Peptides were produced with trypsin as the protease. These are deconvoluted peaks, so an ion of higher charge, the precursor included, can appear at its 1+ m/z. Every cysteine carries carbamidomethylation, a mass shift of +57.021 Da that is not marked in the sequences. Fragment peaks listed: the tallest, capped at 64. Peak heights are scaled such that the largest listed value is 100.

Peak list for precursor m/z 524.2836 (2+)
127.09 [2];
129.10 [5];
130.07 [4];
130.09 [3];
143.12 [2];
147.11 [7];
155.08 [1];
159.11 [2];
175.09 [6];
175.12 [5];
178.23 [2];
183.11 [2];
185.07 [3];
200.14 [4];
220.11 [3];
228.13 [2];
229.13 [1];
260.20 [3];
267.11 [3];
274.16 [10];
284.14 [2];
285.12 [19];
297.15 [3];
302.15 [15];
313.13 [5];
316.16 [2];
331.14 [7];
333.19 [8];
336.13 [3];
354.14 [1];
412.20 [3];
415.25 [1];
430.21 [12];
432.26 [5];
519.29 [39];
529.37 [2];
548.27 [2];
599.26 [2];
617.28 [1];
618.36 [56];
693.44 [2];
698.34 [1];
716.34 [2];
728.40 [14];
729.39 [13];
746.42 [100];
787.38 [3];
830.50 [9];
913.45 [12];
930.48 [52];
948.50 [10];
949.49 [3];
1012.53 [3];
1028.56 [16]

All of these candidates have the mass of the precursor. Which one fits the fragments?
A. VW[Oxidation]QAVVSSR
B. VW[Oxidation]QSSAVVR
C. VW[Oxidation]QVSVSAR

VW[Oxidation]QVSVSAR, candidate C.

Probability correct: 90%
Interpreted peaks: y1 +R 175.12 | y3 +SA 333.19 | y4 +V 432.26 | y5 +S 519.29 | y6 +V 618.36 | y7 +Q 746.42 | y8 +W[Oxidation] 948.50 | b2 +VW[Oxidation] 302.15 | b3 +Q 430.21 | y2-NH3 229.13 | y3-NH3 316.16 | y7-H2O 728.40 | y7-NH3 729.39 | y8-H2O 930.48 | b2-H2O 284.14 | b3-H2O 412.20 | a2 274.16 | internal QV-CO 200.14 | internal QV 228.13 | internal W[Oxidation]Q 331.14